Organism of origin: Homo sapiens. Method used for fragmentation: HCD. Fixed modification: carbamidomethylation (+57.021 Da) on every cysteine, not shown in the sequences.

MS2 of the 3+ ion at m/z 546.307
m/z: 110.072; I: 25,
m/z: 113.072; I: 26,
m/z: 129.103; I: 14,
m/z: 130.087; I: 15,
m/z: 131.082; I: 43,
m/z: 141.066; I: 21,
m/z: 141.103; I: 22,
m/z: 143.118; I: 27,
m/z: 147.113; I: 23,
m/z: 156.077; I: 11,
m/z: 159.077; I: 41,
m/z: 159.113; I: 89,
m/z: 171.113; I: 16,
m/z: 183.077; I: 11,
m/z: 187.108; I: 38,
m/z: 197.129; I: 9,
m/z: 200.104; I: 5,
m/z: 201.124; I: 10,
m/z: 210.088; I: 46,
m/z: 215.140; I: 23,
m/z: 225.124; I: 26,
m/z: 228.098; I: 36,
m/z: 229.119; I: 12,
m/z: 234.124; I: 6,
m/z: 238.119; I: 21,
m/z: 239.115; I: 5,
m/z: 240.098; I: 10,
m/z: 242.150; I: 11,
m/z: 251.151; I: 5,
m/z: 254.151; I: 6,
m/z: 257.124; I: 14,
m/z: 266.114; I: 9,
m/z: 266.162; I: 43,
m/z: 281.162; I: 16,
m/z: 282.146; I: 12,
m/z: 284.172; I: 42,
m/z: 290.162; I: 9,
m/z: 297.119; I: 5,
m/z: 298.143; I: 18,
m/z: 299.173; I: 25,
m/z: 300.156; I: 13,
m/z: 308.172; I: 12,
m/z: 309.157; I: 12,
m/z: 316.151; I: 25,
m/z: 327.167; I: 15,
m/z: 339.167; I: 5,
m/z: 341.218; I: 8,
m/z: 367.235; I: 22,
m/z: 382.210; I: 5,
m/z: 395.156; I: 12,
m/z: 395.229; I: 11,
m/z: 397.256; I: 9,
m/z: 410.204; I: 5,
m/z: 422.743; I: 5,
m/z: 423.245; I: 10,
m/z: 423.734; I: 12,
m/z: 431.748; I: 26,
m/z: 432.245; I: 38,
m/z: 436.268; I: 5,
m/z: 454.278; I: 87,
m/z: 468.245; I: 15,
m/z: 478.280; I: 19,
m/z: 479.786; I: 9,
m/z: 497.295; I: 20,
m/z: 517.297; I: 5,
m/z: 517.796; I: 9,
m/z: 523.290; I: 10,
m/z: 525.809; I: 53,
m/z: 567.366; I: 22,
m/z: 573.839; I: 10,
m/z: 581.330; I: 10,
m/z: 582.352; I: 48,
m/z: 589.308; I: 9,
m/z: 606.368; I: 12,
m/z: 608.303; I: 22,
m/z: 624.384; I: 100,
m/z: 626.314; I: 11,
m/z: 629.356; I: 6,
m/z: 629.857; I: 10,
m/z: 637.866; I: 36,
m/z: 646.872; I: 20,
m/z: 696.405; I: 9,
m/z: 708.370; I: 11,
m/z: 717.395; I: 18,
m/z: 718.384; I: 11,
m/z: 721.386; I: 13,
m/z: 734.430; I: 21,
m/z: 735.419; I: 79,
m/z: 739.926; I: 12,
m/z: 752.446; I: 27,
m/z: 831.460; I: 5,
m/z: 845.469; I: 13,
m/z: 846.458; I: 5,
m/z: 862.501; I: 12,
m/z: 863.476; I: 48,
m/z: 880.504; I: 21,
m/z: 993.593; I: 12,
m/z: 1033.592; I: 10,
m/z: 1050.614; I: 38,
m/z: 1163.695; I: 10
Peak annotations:
y6: 624.384
internal SV-CO: 159.113
y4: 454.278
y7-NH3: 735.419
y10++: 525.809
y8-NH3: 863.476
y11++: 582.352
y2-H2O: 266.162
a2: 131.082
y2: 284.172
b2: 159.077
y10: 1050.614
internal SV: 187.108
y8-NH3++: 432.245
y12-H2O++: 637.866
b3-H2O: 228.098
internal LG-CO: 143.118
y7: 752.446
internal GLQ: 299.173
internal SVE: 316.151
imm(H): 110.072
y1: 147.113
y5: 567.366
y8: 880.504
b2-H2O: 141.066
y12++: 646.872
y9++: 497.295
internal SVE-H2O: 298.143
internal LG: 171.113
b4-H2O: 327.167
y1-NH3: 130.087
y1-H2O: 129.103
internal QQ: 257.124
internal ELG: 300.156
internal GLH: 308.172
internal VE: 229.119
y9: 993.593
internal ELG-H2O: 282.146
y14++: 739.926
b7-H2O: 626.314
internal LQ: 242.150
internal VE-CO: 201.124
y11: 1163.695
y10-NH3: 1033.592
y11-NH3++: 573.839
y3: 397.256
y13++: 696.405
internal GIGL: 341.218
y10-NH3++: 517.297
internal LH: 251.151
y4-H2O: 436.268
Putative peptide: GTSVELGLQQGIGLHK
Estimated confidence: very high, 99%
Mods: none | Molecular formula: C71H121N21O23 | Calculated monoisotopic mass: 1635.8944 Da | Explained intensity: 69% | Cleavages seen: 14 of 15 | Source protein: Ataxin-1 (ATXN1, P54253) | Species: Homo sapiens | Neutral mass: 1635.899 Da